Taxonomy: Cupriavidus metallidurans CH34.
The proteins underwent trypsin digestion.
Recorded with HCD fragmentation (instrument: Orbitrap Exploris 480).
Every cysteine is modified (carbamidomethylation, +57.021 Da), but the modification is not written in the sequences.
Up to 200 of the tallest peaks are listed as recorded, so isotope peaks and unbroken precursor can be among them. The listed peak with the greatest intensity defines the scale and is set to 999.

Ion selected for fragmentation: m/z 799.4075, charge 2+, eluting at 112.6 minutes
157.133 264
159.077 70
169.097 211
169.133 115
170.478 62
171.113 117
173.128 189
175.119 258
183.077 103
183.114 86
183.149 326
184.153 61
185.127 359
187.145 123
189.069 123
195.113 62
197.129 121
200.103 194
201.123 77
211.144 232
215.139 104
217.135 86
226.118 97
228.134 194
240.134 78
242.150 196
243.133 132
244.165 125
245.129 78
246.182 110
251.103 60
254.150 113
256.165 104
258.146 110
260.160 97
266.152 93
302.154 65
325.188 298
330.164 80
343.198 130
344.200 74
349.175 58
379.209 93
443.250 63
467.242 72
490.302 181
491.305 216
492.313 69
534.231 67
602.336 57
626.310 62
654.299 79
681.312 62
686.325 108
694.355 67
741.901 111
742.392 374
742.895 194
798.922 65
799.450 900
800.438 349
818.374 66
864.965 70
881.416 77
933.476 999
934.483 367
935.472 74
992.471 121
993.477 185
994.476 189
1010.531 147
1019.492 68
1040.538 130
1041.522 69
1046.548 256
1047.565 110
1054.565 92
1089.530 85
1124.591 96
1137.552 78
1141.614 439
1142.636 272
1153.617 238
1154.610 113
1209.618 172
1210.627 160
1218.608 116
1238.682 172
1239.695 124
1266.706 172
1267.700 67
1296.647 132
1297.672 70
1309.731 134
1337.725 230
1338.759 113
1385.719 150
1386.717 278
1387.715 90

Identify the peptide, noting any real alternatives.
MGLSYLPQEASVFR
Posterior probability: 0.99
Also possible: none found

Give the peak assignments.
- y1, 175.119
- b2, 189.069
- b3, 302.154
- y8²⁺, 467.242
- b5-H2O, 534.231
- y8, 933.476
- y8 13C, 934.483
- b9, 1019.492
- y9, 1046.548
- y10, 1209.618
- y10 13C, 1210.627
- y11, 1296.647